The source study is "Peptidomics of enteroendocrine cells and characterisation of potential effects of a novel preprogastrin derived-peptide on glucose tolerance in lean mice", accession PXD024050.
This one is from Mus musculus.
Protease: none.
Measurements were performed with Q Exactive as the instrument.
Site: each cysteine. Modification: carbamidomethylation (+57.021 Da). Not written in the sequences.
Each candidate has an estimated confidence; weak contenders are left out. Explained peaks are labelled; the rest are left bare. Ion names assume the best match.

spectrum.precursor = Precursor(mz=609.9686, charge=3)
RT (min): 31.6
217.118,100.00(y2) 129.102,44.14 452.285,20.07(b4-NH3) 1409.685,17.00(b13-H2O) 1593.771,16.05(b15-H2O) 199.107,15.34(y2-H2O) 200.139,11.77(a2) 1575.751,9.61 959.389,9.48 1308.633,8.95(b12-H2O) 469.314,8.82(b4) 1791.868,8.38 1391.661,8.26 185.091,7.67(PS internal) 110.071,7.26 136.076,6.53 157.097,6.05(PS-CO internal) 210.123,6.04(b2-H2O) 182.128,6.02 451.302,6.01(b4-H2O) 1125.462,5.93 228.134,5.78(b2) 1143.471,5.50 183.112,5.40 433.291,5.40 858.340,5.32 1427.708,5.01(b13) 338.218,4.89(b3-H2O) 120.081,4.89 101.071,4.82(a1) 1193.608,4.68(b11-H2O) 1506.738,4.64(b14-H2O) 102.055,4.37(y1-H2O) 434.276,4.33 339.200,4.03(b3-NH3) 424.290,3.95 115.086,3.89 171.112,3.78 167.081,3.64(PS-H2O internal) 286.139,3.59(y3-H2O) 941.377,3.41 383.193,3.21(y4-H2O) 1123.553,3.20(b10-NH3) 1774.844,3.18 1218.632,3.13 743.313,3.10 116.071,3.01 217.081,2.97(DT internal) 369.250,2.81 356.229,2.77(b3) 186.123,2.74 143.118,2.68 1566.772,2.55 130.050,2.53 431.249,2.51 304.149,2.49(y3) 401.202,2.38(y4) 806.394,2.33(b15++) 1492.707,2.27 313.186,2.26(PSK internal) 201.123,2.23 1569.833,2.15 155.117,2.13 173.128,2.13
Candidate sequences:
1. QVKIPSKDEDADTPSPT (0.90)
Modified residues: none
Calculated monoisotopic mass: 1826.8898 Da
Error: -3.2 ppm
Matched intensity: 60%
Backbone bonds with an ion: 6 of 16
Measured neutral mass: 1826.884 Da